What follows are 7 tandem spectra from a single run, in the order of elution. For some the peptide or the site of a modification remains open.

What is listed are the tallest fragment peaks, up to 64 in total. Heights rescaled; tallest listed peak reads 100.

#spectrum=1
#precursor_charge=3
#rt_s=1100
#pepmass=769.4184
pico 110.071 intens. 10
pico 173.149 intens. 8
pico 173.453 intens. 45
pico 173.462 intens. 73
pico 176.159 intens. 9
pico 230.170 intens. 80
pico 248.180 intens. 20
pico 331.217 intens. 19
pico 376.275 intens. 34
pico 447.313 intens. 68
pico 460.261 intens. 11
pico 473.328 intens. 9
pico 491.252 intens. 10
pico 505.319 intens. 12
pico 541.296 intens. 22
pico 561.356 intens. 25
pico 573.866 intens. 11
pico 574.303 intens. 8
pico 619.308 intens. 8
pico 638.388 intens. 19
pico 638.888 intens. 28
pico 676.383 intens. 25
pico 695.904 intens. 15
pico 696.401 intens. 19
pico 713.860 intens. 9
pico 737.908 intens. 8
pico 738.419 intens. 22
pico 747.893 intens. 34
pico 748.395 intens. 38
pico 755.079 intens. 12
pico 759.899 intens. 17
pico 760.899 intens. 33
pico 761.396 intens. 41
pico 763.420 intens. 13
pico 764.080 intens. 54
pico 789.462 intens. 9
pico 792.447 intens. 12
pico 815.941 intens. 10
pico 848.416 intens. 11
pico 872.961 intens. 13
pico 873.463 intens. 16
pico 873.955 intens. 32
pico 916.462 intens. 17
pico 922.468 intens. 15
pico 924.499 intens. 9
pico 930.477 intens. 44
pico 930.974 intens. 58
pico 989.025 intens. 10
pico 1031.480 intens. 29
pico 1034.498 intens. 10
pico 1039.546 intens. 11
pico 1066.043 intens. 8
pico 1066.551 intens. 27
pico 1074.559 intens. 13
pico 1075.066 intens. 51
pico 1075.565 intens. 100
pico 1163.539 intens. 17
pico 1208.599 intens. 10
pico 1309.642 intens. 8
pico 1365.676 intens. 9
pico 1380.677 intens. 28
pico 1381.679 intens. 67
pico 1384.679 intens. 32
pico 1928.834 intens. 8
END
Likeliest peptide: (tmt)-TENLNDDEK(tmt)LN(deam)NAK(tmt)
How sure: likely
Other contenders: (tmt)-TENLNDDEK(tmt)LNN(deam)AK(tmt) - long shot
The site of the modification is ambiguous.
Fragment annotation, taking the likeliest candidate:
376.28	y_1
447.31	y_2
561.36	y_3
676.38	y_4
789.46	y_5
573.87	y_6++
638.39	y_7++
695.90	y_8++
331.22	b_1
460.26	b_2
574.30	b_3
916.46	b_6
1031.48	b_7
815.94	b_10++
873.46	b_11++
930.48	b_12++
763.42	prec-H2O+++
230.17	cleaved tag
638.89	y_7++ M+1
696.40	y_8++ M+1
930.97	b_12++ M+1

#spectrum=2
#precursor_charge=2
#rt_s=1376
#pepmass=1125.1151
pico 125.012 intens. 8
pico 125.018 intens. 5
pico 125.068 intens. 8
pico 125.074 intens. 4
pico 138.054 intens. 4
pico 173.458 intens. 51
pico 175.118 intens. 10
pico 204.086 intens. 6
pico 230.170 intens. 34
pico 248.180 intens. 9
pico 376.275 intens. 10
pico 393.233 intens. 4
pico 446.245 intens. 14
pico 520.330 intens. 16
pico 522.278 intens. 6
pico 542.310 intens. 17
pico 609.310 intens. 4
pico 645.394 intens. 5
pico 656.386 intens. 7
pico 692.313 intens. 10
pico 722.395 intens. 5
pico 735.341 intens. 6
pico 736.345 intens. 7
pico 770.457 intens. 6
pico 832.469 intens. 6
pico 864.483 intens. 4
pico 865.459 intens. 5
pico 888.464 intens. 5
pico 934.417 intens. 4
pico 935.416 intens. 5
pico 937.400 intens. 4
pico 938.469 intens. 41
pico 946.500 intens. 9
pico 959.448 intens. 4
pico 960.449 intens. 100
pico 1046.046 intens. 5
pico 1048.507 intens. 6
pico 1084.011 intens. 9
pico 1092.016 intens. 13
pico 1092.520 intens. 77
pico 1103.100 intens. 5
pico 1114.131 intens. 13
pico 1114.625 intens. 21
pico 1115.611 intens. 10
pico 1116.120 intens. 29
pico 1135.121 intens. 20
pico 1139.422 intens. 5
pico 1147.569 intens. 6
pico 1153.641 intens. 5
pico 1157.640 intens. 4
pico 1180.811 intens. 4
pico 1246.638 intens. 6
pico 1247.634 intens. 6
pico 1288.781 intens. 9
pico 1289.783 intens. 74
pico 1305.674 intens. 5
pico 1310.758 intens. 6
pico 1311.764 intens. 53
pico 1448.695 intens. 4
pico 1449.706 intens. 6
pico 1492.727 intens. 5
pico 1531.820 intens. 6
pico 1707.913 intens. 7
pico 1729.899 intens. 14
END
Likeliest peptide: (tmt)-YESLTDPSK(tmt)LDSGK(tmt) with a sodium ion in place of a proton (+21.982 Da) (unlocalised)
How sure: very likely
Other contenders: none
Fragment annotation:
376.28	y_1
520.33	y_3
1311.76	y_8
656.39	y_8++
864.48	y_12++
393.23	b_1
522.28	b_2
609.31	b_3
722.40	b_4
938.47	b_6
1729.90	b_11
865.46	b_11++
1116.12	prec-H2O++
230.17	cleaved tag

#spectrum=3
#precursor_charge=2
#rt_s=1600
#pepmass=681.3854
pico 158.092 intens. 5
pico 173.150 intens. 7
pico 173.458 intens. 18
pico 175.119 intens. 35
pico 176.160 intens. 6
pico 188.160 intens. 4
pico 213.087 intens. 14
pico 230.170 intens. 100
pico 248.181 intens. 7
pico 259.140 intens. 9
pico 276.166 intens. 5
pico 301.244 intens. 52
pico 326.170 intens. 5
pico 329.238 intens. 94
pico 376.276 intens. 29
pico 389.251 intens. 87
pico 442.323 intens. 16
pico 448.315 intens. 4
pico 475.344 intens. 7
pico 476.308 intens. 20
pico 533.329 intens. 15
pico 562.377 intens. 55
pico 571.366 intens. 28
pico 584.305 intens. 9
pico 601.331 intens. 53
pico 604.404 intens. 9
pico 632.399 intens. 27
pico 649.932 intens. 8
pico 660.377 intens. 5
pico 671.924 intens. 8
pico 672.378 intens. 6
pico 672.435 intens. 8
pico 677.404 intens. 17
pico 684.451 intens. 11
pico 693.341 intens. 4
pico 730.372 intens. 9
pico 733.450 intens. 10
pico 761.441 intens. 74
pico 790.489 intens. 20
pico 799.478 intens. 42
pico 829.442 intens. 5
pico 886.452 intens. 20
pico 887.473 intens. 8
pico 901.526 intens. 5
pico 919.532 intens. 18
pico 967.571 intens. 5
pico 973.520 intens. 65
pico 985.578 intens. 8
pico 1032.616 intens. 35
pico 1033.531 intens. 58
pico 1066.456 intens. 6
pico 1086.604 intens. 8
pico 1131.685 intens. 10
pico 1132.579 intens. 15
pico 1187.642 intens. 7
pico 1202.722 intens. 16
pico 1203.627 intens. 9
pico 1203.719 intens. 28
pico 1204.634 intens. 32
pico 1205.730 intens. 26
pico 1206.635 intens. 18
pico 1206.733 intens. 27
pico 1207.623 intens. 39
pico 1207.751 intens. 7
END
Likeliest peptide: (tmt)-VFGVEPDLTR
How sure: near certain
Other contenders: none
Modifications: a TMT 6/10/11-plex tag on the N-terminus | Explained intensity: 55% | Backbone bonds with an ion: 8 of 9 | Residues the ladder does not order: P6-D7
Fragment annotation:
175.12	y_1
276.17	y_2
389.25	y_3
601.33	y_5
730.37	y_6
829.44	y_7
1033.53	y_9
329.24	b_1
476.31	b_2
533.33	b_3
632.40	b_4
761.44	b_5
973.52	b_7
1086.60	b_8
1187.64	b_9
158.09	y_1-NH3
259.14	y_2-NH3
584.31	y_5-NH3
301.24	a_1
448.32	a_2
604.40	a_4
733.45	a_5
672.38	prec-H2O++
213.09	int(PD)
326.17	int(VEP)
230.17	cleaved tag

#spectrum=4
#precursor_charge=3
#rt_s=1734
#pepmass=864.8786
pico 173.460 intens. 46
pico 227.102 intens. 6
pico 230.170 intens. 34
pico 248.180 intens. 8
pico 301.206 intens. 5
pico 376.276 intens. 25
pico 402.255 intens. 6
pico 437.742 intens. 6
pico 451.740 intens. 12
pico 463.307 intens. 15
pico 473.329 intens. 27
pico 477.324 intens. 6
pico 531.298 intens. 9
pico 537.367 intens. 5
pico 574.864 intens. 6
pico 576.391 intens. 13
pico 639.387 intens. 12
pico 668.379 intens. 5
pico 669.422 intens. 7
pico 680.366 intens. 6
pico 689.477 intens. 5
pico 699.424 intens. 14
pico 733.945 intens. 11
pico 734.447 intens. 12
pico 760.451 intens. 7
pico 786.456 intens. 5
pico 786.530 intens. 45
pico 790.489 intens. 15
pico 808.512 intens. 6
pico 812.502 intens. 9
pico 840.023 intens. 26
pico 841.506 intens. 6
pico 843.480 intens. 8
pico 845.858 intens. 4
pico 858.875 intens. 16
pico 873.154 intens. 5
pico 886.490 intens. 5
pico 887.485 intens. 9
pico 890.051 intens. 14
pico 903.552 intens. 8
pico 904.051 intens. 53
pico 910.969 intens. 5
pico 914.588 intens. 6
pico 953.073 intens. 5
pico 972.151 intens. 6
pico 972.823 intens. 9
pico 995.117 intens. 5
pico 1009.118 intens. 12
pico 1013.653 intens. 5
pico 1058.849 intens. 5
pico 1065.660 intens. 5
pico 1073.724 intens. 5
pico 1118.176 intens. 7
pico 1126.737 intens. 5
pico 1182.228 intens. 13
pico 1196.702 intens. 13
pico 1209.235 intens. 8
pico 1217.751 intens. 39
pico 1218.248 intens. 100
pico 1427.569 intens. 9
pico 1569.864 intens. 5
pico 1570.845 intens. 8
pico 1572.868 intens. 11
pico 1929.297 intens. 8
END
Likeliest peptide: (tmt)-K(tmt)K(tmt)ELEEIVQPIISK(tmt) plus a sodium ion in place of a proton (+21.982 Da), site not determined
How sure: very likely
Other contenders: none
Fragment annotation:
376.28	y_1
463.31	y_2
576.39	y_3
689.48	y_4
786.53	y_5
914.59	y_6
1013.65	y_7
1126.74	y_8
639.39	y_9++
760.45	y_11++
1073.72	b_3
537.37	b_3++
733.95	b_6++
790.49	b_7++
840.02	b_8++
904.05	b_9++
1009.12	b_11++
1065.66	b_12++
858.88	prec-H2O+++
230.17	cleaved tag
734.45	b_6++ M+1

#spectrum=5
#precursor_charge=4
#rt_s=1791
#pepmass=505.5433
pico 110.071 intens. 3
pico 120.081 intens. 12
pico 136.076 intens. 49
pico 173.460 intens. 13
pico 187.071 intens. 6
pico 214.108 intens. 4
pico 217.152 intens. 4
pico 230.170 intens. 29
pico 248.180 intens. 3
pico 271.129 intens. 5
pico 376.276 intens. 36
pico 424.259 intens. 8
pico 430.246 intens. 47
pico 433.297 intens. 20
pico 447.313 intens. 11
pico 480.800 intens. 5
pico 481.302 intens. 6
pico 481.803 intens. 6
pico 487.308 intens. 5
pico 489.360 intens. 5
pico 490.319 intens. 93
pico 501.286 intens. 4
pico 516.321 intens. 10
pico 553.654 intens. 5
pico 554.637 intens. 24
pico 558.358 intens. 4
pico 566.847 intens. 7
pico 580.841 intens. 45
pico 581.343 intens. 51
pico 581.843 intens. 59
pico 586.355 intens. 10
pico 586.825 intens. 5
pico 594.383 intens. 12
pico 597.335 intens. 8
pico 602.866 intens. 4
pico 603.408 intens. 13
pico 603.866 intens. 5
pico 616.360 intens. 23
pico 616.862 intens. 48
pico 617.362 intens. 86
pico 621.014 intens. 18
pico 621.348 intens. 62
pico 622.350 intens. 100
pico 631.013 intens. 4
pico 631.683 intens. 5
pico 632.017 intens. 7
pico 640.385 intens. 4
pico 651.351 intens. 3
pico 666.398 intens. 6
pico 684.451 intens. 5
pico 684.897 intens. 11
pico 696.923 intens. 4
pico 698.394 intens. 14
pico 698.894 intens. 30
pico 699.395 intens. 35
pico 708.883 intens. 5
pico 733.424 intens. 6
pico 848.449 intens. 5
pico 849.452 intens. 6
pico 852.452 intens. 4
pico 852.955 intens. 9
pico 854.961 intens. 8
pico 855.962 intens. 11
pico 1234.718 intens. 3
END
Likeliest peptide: no peptide assigned

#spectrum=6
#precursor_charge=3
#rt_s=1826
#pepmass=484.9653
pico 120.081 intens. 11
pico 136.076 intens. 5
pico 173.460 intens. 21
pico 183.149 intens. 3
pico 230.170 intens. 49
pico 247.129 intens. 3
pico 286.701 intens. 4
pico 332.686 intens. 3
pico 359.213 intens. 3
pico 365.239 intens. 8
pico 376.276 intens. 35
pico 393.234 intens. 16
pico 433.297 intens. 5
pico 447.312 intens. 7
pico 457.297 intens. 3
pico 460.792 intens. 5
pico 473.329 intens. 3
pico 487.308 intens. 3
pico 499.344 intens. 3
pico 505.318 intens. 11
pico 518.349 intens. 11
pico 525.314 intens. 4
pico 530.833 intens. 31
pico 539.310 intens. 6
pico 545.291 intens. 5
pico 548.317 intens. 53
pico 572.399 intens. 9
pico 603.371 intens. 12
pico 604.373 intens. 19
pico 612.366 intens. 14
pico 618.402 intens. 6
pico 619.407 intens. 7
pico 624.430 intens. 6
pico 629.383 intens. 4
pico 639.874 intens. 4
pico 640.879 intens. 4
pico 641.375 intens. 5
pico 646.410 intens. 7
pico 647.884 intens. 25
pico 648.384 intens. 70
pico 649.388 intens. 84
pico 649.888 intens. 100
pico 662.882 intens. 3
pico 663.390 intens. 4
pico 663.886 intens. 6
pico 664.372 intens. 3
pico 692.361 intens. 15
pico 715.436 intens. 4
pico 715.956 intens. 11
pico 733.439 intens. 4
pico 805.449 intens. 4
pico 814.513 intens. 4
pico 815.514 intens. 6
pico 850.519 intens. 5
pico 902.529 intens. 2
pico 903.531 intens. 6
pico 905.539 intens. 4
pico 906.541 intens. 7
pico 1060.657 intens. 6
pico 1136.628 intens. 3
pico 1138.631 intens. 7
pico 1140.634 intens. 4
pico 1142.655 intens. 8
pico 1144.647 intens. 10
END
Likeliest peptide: unassigned

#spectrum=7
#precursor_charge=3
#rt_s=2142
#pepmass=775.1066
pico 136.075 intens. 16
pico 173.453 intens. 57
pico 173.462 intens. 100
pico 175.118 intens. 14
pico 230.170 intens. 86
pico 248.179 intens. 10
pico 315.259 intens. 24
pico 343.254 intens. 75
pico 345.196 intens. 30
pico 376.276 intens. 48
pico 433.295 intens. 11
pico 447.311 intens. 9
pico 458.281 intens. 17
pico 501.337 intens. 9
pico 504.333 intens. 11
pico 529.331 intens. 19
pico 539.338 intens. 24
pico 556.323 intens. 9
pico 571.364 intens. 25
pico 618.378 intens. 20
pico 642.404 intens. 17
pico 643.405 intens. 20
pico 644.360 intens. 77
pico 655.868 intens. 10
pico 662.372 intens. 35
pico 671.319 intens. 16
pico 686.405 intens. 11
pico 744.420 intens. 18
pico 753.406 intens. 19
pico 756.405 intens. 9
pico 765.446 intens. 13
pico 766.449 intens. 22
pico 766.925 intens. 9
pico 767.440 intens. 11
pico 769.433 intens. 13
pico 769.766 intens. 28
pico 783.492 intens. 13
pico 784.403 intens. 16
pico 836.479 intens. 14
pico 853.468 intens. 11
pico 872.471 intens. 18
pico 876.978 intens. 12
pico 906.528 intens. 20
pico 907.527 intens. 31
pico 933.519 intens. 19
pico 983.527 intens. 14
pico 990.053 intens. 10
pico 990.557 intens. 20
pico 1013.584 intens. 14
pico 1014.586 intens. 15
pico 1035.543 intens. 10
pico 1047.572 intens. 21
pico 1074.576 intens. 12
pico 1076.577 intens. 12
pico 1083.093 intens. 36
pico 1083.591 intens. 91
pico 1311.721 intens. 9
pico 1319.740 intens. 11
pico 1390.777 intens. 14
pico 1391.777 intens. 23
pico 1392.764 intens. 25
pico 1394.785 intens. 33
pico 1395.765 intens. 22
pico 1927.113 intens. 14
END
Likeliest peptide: (tmt)-DIILQSNPLLEAFGNAK(tmt) and a sodium ion in place of a proton (+21.982 Da), position not fixed by the fragments
How sure: very likely
Other contenders: none
Fragment annotation:
376.28	y_1
447.31	y_2
618.38	y_4
765.45	y_5
836.48	y_6
655.87	y_10++
756.41	y_12++
876.98	y_14++
933.52	y_15++
990.05	y_16++
345.20	b_1
458.28	b_2
571.36	b_3
1013.58	b_7
769.43	prec-NH3+++
230.17	cleaved tag
769.77	prec-NH3+++ M+1
990.56	y_16++ M+1
1014.59	b_7 M+1

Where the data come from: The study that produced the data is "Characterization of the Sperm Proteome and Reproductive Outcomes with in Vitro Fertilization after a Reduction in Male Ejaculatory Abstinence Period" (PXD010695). The sample material stems from Homo sapiens. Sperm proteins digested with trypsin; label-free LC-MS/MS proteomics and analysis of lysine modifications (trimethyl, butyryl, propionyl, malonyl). The sample: material: sperm from semen; clinical group: normal. The enzyme used for digestion was trypsin. MS2 spectra: HCD, acquired on Orbitrap Fusion.